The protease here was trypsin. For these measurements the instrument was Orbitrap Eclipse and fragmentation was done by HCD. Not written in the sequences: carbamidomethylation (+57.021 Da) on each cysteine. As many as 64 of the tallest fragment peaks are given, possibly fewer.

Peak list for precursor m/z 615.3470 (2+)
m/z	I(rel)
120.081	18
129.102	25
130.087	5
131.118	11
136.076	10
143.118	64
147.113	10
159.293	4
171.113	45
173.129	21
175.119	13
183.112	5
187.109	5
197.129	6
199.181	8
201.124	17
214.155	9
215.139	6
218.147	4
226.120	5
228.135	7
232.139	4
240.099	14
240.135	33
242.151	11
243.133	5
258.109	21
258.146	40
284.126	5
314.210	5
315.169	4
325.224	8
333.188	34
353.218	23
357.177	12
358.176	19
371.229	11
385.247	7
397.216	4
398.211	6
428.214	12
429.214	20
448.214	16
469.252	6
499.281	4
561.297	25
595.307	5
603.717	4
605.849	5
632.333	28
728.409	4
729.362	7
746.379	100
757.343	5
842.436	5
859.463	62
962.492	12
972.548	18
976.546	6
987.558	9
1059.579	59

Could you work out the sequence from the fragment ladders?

Neutral precursor mass: 1228.679 Da, from m/z 615.3470 at charge 2+.

With water plus a proton (19.018) as the starting point, the y ladder from the C-terminus reads:
y1 175.119: +156.101 = R
y2 232.139: +57.020 = G
y3 333.188: +101.049 = T
y4 448.214: +115.026 = D
y5 561.297: +113.083 = L/I
y6 632.333: +71.036 = A
y7 746.379: +114.046 = N
y8 859.463: +113.084 = L/I
y9 972.548: +113.085 = L/I
y10 1059.579: +87.031 = S
Subtract the last y ion from the whole peptide (MH+): 170.11 = a gap, perhaps A + V, or G + L/I

Beginning at a proton (1.007), read the b ions from the N-terminus:
b2 171.113: +170.106 = a gap, perhaps A + V, or G + L/I
b3 258.146: +87.033 = S
b4 371.229: +113.083 = L/I

That gives <gap 170.106>SLLNALDTGR; these steps do not settle the rest. Any L could be I.

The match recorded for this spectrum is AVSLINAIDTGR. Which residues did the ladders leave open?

170.106 = AV (calculated 170.106)
Its calculated mass is 1228.678 Da, and the precursor gives 1228.679.

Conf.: near certain, 99%
Marked peaks:
y1: 175.12
y2: 232.14
y3: 333.19
y4: 448.21
y5: 561.30
y6: 632.33
y7: 746.38
y8: 859.46
y9: 972.55
y10: 1059.58
b2: 171.11
b3: 258.15
b4: 371.23
y8-NH3: 842.44
b3-H2O: 240.14
b4-H2O: 353.22
a2: 143.12
int(SL-CO): 173.13
int(SL-H2O): 183.11
int(VS): 187.11
int(SL): 201.12
int(IN): 228.14
int(SLI): 314.21